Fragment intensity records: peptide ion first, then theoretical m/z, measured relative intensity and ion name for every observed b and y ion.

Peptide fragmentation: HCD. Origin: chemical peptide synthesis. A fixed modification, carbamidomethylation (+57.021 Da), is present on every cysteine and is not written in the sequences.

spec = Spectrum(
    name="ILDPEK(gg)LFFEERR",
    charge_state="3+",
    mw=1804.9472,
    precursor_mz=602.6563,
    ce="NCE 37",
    peaks=[
    (166.114, 1, "y2 2+"),
    (175.119, 9, "y1"),
    (227.175, 5, "b2"),
    (230.635, 1, "y3 2+"),
    (331.220, 5, "y2"),
    (342.202, 2, "b3"),
    (442.225, 1, "y6 2+"),
    (460.263, 2, "y3"),
    (498.767, 2, "y7 2+"),
    (619.836, 11, "y8 2+"),
    (684.357, 7, "y9 2+"),
    (732.883, 100, "y10 2+"),
    (736.374, 2, "y5"),
    (790.397, 14, "y11 2+"),
    (846.939, 7, "y12 2+"),
    (883.442, 2, "y6"),
    (996.526, 2, "y7")
]
)

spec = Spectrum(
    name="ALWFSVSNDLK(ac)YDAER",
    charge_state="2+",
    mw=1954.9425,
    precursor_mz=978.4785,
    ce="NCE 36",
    peaks=[
    (175.119, 34, "y1"),
    (185.128, 14, "b2"),
    (304.162, 8, "y2"),
    (371.208, 25, "b3"),
    (375.199, 61, "y3"),
    (490.226, 15, "y4"),
    (583.278, 3, "y9 2+"),
    (653.289, 27, "y5"),
    (823.394, 22, "y6"),
    (936.479, 53, "y7"),
    (1051.505, 19, "y8"),
    (1165.548, 26, "y9"),
    (1252.580, 100, "y10"),
    (1351.649, 29, "y11"),
    (1438.681, 61, "y12"),
    (1585.749, 30, "y13")
]
)

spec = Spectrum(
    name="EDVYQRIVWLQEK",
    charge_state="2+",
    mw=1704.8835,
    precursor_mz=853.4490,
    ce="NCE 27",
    peaks=[
    (147.113, 14, "y1"),
    (245.077, 4, "b2"),
    (276.155, 24, "y2"),
    (344.145, 4, "b3"),
    (404.214, 25, "y3"),
    (517.298, 26, "y4"),
    (595.304, 10, "b9 2+"),
    (651.846, 3, "b10 2+"),
    (681.880, 9, "y10 2+"),
    (703.377, 39, "y5"),
    (715.875, 8, "b11 2+"),
    (731.414, 100, "y11 2+"),
    (780.396, 7, "b12 2+"),
    (788.928, 11, "y12 2+"),
    (791.368, 4, "b6"),
    (802.446, 10, "y6"),
    (904.452, 10, "b7"),
    (915.530, 8, "y7"),
    (1003.521, 55, "b8"),
    (1071.631, 2, "y8"),
    (1189.600, 30, "b9"),
    (1302.684, 42, "b10"),
    (1362.753, 2, "y10"),
    (1430.743, 22, "b11"),
    (1559.785, 10, "b12")
]
)

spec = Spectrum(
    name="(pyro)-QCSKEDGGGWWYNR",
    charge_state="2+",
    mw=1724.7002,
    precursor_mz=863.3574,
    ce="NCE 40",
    peaks=[
    (175.119, 60, "y1"),
    (272.070, 28, "b2"),
    (289.162, 27, "y2"),
    (359.102, 6, "b3"),
    (452.225, 40, "y3"),
    (487.197, 8, "b4"),
    (616.240, 30, "b5"),
    (638.305, 36, "y4"),
    (731.266, 9, "b6"),
    (824.384, 9, "y5"),
    (881.405, 12, "y6"),
    (938.427, 21, "y7"),
    (995.448, 100, "y8"),
    (1110.475, 69, "y9"),
    (1239.518, 43, "y10")
]
)

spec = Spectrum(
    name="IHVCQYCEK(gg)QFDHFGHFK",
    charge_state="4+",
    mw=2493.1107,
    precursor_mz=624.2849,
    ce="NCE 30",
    peaks=[
    (147.113, 30, "y1"),
    (251.150, 100, "b2"),
    (294.181, 34, "y2"),
    (350.219, 33, "b3"),
    (386.698, 23, "y6 2+"),
    (431.240, 8, "y3"),
    (444.212, 6, "y7 2+"),
    (488.262, 32, "y4"),
    (510.249, 23, "b4"),
    (565.256, 10, "y12 3+"),
    (581.775, 14, "y9 2+"),
    (635.330, 36, "y5"),
    (638.308, 59, "b5"),
    (702.844, 50, "y10 2+"),
    (715.640, 21, "y15 3+"),
    (734.320, 8, "b16 3+"),
    (748.663, 17, "y16 3+"),
    (767.365, 41, "y11 2+"),
    (772.389, 27, "y6"),
    (794.349, 16, "y17 3+"),
    (801.371, 45, "b6"),
    (847.381, 71, "y12 2+"),
    (887.416, 19, "y7"),
    (928.912, 29, "y13 2+"),
    (930.401, 12, "b13 2+"),
    (961.402, 8, "b7"),
    (992.942, 11, "y14 2+"),
    (1034.484, 18, "y8"),
    (1162.543, 9, "y9")
]
)